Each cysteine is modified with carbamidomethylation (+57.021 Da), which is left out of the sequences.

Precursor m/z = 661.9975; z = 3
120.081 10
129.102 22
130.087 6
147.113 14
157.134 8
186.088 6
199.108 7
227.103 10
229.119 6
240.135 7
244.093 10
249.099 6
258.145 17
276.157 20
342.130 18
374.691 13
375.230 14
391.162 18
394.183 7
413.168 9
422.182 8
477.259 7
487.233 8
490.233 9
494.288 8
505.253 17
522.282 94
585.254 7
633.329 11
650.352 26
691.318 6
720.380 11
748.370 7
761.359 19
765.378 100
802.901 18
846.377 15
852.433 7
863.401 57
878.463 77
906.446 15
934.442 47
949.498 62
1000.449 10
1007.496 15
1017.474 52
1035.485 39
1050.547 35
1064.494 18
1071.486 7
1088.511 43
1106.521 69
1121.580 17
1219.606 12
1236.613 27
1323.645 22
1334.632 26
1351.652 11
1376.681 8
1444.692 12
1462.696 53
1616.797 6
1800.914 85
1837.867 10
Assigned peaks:
147.113 y1 +K
276.157 y2 +E
650.352 y5 +QFV
765.378 y6 +D
878.463 y7 +I
949.498 y8 +A
1050.547 y9 +T
1121.580 y10 +A
1236.613 y11 +D
522.282 b4
748.370 b6 +PE
374.691 b6++
863.401 b7 +D
934.442 b8 +A
1035.485 b9 +T
1106.521 b10 +A
1219.606 b11 +I
1334.632 b12 +D
1462.696 b13 +Q
1837.867 b16 +FVE
129.102 y1-H2O
130.087 y1-NH3
258.145 y2-H2O
633.329 y5-NH3
240.135 b2-NH3
120.081 b2-H2O++
505.253 b4-NH3
846.377 b7-NH3
1017.474 b9-H2O
1088.511 b10-H2O
1444.692 b13-H2O
720.380 a6
906.446 a8
1007.496 a9
199.108 int. PE-CO
227.103 int. PE
229.119 int. ID
244.093 int. DQ
342.130 int. PED
391.162 int. DQF
394.183 int. QQH
413.168 int. PEDA
490.233 int. DQFV
585.254 int. PEDATA
Peptide call: KQQHPEDATAIDQFVEK (confidence 99%)
Molecular formula: C86H134N24O30
Calculated monoisotopic mass: 1982.9698 Da
Precursor mass error: +0.5 ppm
Share of listed intensity explained: 80%
Cleavages seen: 11 of 16
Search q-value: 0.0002
Species: Trichoplusia ni
Precursor neutral mass: 1982.971 Da
Order not fixed by the main ion series: K1-H4, P5-E6, F14-V15

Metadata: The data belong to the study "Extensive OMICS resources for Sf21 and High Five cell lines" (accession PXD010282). The study's record names Spodoptera frugiperda and Trichoplusia ni. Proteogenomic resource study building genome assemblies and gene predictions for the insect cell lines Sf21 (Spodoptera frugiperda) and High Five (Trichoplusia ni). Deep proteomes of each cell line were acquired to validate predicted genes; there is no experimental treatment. Experimental condition: strain: High Five; material: cells; extract: tryptic peptides, high pH reversed-phase prefractionated; method: MaxQuant Andromeda peak list, HCD FTMS. The sample was digested using trypsin. Fragment m/z values are singly charged equivalents where a charge could be assigned, and as recorded otherwise.